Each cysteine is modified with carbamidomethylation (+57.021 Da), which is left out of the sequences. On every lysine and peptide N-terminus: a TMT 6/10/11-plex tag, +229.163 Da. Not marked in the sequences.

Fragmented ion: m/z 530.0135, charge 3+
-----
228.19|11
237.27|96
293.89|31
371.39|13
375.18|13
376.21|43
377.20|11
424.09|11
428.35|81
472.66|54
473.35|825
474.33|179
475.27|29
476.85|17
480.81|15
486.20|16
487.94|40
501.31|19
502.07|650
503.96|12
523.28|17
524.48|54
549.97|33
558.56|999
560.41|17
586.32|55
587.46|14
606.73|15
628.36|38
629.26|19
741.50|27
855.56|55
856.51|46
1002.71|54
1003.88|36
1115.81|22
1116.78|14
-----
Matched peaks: y2++ (237.27) | y3++ (293.89) | y1 (376.21) | y1 isotope (377.20) | b6++ (428.35) | y2 (473.35) | y2 isotope (474.33) | b7++ (502.07) | b8++ (558.56) | y3 (586.32) | y3 isotope (587.46) | b4 (628.36) | b4 isotope (629.26) | b5 (741.50) | b6 (855.56) | b7 (1002.71) | b7 isotope (1003.88) | b8 (1115.81) | b8 isotope (1116.78)
Proposed peptide: TALLLNFLPK 0.99
Precursor error: +1.3 ppm
Bond coverage: 6 of 9
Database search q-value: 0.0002
Stretches of unproven order: T1-L4

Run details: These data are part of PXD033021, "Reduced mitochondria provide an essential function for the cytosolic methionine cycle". The sample derives from Paratrimastix pyriformis. Sample details: material: cells; tmt channels: differential centrifugation subcellular fractions (LOPIT). Digest: trypsin. How were the spectra acquired? On Orbitrap Fusion, using CID. The fragment scans are low resolution (about ±0.5 m/z).